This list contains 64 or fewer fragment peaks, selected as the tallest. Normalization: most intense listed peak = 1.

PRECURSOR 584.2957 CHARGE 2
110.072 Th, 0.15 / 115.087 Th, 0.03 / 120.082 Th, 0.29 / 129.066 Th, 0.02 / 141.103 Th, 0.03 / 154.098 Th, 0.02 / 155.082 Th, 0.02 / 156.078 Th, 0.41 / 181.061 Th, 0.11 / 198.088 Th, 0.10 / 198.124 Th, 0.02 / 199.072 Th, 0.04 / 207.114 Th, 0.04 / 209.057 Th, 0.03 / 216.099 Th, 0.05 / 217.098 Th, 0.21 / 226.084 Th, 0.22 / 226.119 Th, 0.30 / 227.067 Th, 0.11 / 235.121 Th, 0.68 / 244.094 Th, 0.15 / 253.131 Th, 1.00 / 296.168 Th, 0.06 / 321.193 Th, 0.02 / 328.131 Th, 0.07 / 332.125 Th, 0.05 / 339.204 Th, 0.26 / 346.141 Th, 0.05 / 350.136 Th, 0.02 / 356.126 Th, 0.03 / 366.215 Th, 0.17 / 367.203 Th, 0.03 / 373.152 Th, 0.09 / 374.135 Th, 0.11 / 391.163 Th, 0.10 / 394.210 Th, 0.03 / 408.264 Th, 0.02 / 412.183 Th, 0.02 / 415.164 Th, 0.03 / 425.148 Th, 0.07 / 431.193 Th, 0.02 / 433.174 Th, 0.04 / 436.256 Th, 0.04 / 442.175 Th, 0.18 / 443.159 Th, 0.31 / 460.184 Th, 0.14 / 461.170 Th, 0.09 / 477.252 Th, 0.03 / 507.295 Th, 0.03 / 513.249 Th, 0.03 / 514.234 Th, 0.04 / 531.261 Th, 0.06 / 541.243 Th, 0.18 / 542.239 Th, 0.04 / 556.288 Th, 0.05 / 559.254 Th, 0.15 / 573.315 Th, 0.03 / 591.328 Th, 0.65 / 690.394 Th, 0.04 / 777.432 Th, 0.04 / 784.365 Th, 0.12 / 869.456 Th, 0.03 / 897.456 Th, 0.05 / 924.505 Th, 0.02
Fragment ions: 156.078 y1+ +H | 253.131 y2+ +P | 366.215 y3+ +L | 591.328 y5+ +PQ | 296.168 y5++ | 690.394 y6+ +V | 777.432 y7+ +S | 924.505 y8+ +F | 244.094 b2+ +QD | 391.163 b3+ +F | 235.121 y2-H2O+ | 477.252 y4-NH3+ | 226.084 b2-H2O+ | 227.067 b2-NH3+ | 373.152 b3-H2O+ | 374.135 b3-NH3+ | 460.184 b4-H2O+ | 461.170 b4-NH3+ | 559.254 b5-H2O+ | 784.365 b7-H2O+ | 897.456 b8-H2O+ | 216.099 a2+ | 198.124 internal-PQ-CO | 226.119 internal-PQ | 332.125 internal-DFS-H2O | 339.204 internal-PQL | 350.136 internal-DFS | 436.256 internal-PQLP | 110.072 imm(H) | 120.082 imm(F)
Peptide candidates:
1) QDFSVPQLPH - secure, 99%
Modified residues: none
Precursor error: +4.1 ppm
Matched intensity: 73%
Backbone bonds with an ion: 7 of 9
Source protein: Melanocyte protein PMEL (PMEL, P40967)
Residues: 623-632
Organism: Homo sapiens
Neutral mass: 1166.577 Da
Stretches of unproven order: Q1-D2, P6-Q7

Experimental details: The sample was obtained from Homo sapiens. The experiment used HCD for fragmentation.